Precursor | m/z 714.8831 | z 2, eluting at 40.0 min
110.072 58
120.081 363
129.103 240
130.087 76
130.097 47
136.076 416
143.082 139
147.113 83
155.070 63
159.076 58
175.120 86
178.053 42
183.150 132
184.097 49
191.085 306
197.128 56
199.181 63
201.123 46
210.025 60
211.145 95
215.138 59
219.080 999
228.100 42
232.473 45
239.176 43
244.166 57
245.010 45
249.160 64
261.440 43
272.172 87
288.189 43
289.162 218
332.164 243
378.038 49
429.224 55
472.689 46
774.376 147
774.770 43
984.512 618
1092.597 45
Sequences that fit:
1. SMLIPLLQEDNR (0.99)
Mods: none
Elemental formula: C61H105N17O20S
Calculated monoisotopic mass: 1427.7442 Da
Precursor mass error: +5.2 ppm
Share of listed intensity explained: 52%
Bond coverage: 6 of 11
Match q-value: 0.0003
From protein: Uncharacterized protein (LOC100777319, A0A0R0JBY6)
Organism: Glycine max
Order taken from the database: S1-M2, P5-L6, L7-D10
Annotation: b2 = 219.080, y8 = 984.512, a2 = 191.085, b3 = 332.164, y2 = 289.162, y6 = 774.376, internal IP-CO = 183.150, internal IP = 211.145, y1 = 175.120

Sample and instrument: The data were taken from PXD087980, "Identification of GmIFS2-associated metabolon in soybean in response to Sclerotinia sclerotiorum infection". Organism(s): Glycine max. Sample details: strain: Williams 82; material: stem; genotype: GmIFS2-YFP transgenic; treatment: Sclerotinia sclerotiorum infection; extract: anti-GFP co-immunoprecipitation. The digesting enzyme was trypsin. Instrument: Q Exactive.